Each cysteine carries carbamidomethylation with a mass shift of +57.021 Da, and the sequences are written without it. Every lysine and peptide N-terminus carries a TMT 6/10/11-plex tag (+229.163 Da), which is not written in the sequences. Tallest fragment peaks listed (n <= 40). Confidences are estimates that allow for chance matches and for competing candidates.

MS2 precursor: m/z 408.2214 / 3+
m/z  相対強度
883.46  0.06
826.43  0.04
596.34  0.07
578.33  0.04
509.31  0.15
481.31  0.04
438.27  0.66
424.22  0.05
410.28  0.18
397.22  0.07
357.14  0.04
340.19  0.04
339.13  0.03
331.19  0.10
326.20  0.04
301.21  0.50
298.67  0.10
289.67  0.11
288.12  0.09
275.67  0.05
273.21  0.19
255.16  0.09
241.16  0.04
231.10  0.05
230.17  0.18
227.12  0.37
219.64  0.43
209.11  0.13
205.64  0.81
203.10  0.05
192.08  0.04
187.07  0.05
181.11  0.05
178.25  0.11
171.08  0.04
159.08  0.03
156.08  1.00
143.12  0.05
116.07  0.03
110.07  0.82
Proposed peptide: AHASTEGIAH - near certain
Mods: only the fixed ones; Molecular formula: C49[13C]4H84N15[15N]O17; Calculated mass: 1221.6305 Da; Precursor error: +9.7 ppm; Observed mass: 1221.642 Da; Peptide ends: one end was not made by the enzyme; Order not shown by the fragments: T5-E6
Marked peaks: 110.07: immonium H; 156.08: y1; 159.08: internal AS; 187.07: internal EG; 203.10: internal TE-CO; 209.11: y2-H2O; 219.64: b2(2+); 227.12: y2; 230.17: whole tag; 231.10: internal TE; 255.16: b3(2+); 273.21: a1; 288.12: internal TEG; 289.67: b4-H2O(2+); 298.67: b4(2+); 301.21: b1; 340.19: b5-H2O(2+); 397.22: y4; 410.28: a2; 438.27: b2; 481.31: a3; 509.31: b3; 578.33: b4-H2O; 596.34: b4; 826.43: b6; 883.46: b7

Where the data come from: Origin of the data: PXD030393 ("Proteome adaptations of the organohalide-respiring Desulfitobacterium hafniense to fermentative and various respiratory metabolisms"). Source species: Desulfitobacterium hafniense DCB-2. Digest: trypsin. Spectra were acquired by HCD fragmentation; the instrument was Orbitrap Fusion Lumos.